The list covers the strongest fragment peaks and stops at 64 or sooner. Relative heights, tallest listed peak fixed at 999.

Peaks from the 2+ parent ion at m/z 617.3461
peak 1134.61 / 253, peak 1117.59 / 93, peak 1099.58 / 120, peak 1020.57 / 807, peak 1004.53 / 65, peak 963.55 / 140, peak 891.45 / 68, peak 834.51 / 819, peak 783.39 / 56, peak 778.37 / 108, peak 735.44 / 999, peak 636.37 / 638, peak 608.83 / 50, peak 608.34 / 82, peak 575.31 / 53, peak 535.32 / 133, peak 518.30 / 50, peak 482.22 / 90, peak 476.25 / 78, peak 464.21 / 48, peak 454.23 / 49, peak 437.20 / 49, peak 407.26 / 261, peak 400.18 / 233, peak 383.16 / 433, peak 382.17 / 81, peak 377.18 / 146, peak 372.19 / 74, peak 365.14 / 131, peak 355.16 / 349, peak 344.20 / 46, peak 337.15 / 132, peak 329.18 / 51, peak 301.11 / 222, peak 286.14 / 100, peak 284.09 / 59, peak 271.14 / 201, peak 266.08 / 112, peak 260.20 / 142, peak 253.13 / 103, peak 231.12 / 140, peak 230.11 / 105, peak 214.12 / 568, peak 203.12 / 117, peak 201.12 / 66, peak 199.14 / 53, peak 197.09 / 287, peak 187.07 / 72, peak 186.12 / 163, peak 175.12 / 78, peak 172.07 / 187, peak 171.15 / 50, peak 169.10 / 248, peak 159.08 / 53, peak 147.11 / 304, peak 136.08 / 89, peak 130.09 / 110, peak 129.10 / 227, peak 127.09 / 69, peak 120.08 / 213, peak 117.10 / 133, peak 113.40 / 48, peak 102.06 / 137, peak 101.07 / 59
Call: VNGEVVTQFLK, probability 0.99
Precursor error: +0.9 ppm; Intensity explained: 79%; Bonds covered: 10 of 10; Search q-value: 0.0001; Protein match: Pro-apoptotic serine protease NMA111 (Mp_7g12640, A0AAF6BYU9); Protein's organism: Marchantia polymorpha
Interpreted peaks: 735.44 is y6 | 834.51 is y7 | 1020.57 is y9 | 636.37 is y5 | 214.12 is b2 | 383.16 is b4-NH3 | 147.11 is y1 | 197.09 is b2-NH3 | 407.26 is y3 | 1134.61 is y10 | 400.18 is b4 | 129.10 is y1-H2O | 301.11 is int(NGE) | 120.08 is immonium F | 271.14 is b3 | 172.07 is int(NG) | 186.12 is a2 | 377.18 is int(TQF) | 260.20 is y2 | 963.55 is y8 | 102.06 is immonium E | 535.32 is y4 | 130.09 is y1-NH3 | 230.11 is int(TQ) | 253.13 is b3-H2O | 286.14 is int(GEV) | 1117.59 is y10-NH3 | 482.22 is b5-NH3 | 608.34 is precursor-H2O(2+) | 382.17 is b4-H2O | 476.25 is int(VTQF) | 372.19 is a4 | 187.07 is int(GE) | 201.12 is int(VT) | 101.07 is immonium Q | 199.14 is int(VV) | 159.08 is int(GE-CO) | 329.18 is int(VTQ) | 608.83 is precursor-NH3(2+) | 171.15 is int(VV-CO) | 518.30 is y4-NH3

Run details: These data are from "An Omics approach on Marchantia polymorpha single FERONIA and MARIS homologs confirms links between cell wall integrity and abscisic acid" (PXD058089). The sample under study is from Marchantia polymorpha. Experimental condition: run type: fraction series; material: thallus with rhizoids; pooled conditions: Tak-1, Tak-2, Mpfer-1, Mpmri-1; extract: strong cation exchange fractionation; fraction: SCX fraction 7. Digestion was done with trypsin. Run on Q Exactive Plus, fragmented with HCD.